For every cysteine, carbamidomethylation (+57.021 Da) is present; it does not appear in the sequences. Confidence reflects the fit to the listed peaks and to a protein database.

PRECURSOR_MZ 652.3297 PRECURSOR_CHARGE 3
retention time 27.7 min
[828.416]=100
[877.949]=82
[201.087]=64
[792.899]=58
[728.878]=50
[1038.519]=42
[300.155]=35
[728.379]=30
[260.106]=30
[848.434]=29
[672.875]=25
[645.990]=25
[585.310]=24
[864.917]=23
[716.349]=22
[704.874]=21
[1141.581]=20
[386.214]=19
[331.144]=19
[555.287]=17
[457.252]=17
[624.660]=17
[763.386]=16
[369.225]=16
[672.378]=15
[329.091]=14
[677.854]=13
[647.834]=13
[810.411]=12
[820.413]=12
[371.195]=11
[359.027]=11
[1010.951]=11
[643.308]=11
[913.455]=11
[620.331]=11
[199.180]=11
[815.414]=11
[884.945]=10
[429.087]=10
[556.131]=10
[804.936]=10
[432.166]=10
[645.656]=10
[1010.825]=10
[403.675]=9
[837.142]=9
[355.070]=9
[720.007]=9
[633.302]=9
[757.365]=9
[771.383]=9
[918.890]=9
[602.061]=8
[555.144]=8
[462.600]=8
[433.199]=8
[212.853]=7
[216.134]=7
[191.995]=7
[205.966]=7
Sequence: AEVAETGRPASAVMQAPNR
Estimated confidence: 99%
Elemental formula: C80H135N27O28S | Intensity explained: 52% | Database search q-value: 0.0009 | Species: Chaetomium thermophilum | Neutral mass: 1953.967 Da | Residues whose order the peaks leave open: A1-E2, G7-R8, P9-A12, P17-R19
Matched peaks: 386.214 [y3]; 457.252 [y4]; 585.310 [y5]; 716.349 [y6]; 815.414 [y7]; 1141.581 [y11]; 677.854 [y13^2+]; 728.379 [y14^2+]; 792.899 [y15^2+]; 828.416 [y16^2+]; 877.949 [y17^2+]; 201.087 [b2]; 300.155 [b3]; 371.195 [b4]; 260.106 [int MQ]; 331.144 [int MQA]; 728.878 [y14^2+ 13C]

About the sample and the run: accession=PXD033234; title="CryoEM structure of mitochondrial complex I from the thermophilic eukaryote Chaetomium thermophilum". The sample was prepared from Thermochaetoides thermophila. Peptides were generated by digestion with trypsin. Instrument: Orbitrap Fusion Lumos; fragmentation: HCD.